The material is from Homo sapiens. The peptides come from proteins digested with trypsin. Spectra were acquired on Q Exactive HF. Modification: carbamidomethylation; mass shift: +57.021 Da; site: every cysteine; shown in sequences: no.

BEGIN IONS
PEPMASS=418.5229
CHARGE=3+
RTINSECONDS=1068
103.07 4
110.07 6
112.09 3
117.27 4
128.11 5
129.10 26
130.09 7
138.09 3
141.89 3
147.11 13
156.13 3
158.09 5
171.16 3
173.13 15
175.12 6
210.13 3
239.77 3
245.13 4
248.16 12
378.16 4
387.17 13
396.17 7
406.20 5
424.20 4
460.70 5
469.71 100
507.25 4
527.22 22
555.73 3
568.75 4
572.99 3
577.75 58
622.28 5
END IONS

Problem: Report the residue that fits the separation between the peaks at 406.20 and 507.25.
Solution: The separation is 101.05, consistent with threonine (T) at residue mass 101.05.

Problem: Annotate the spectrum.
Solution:
175.12  y1 +R
406.20  y4 +GSS
507.25  y5 +T
622.28  y6 +D
469.71  y8(2+) +CR
527.22  y9(2+) +D
577.75  y10(2+) +T
158.09  y1-NH3
245.13  y2-NH3
460.70  y8-H2O(2+)
568.75  y10-H2O(2+)
173.13  a2
112.09  imm R-NH3

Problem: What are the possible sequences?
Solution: VTDCRDTGSSR (confidence 0.99)

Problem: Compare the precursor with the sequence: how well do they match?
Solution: theoretical_mz=418.5228; error=+0.2 ppm.

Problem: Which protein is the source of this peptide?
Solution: Ribonuclease 4 (RNASE4, P34096), residues 106 to 116.